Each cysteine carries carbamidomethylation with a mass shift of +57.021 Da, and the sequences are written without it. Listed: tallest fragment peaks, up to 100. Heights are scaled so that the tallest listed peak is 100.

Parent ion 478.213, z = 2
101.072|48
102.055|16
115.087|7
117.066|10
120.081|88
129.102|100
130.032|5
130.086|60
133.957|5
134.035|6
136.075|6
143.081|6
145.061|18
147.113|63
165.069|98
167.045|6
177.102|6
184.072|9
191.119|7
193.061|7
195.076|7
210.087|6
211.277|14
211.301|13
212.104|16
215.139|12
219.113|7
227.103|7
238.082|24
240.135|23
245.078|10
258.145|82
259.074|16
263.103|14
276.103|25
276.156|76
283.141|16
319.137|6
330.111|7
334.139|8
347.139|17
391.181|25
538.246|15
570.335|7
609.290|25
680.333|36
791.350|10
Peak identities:
101.072	imm(Q)
102.055	imm(E)
115.087	int(AA-CO)
120.081	imm(F)
129.102	y1-H2O
130.086	y1-NH3
143.081	int(AA)
147.113	y1
191.119	int(AF-CO)
212.104	b2-CH4SO
219.113	int(AF)
245.078	int(DE)
258.145	y2-H2O
259.074	b2-NH3
263.103	int(FD)
276.103	b2
276.156	y2
283.141	b3-CH4SO
319.137	a3
330.111	b3-NH3
334.139	int(AFD)
347.139	b3
391.181	y3
538.246	y4
609.290	y5
680.333	y6
791.350	y7-NH3
Potential peptides:
  M(+15.99)QAAFDEK (confident, 99%)
Intensity explained: 74%
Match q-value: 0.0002
Species: Cupriavidus necator
Order taken from the database: M1-Q2

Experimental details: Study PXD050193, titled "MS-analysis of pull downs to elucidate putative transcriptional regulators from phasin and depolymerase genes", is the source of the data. Sample origin: Cupriavidus necator H16. Sample conditions: strain: Re2058/pCB113 (derived from H16); material: promoter pull-down eluate from crude protein extract; medium: mineral salts medium with canola oil and urea; treatment: promoter DNA pull-down. enzyme=trypsin. Spectrometer: Q Exactive HF. Charge deconvolution was applied to those fragments whose charge was readable.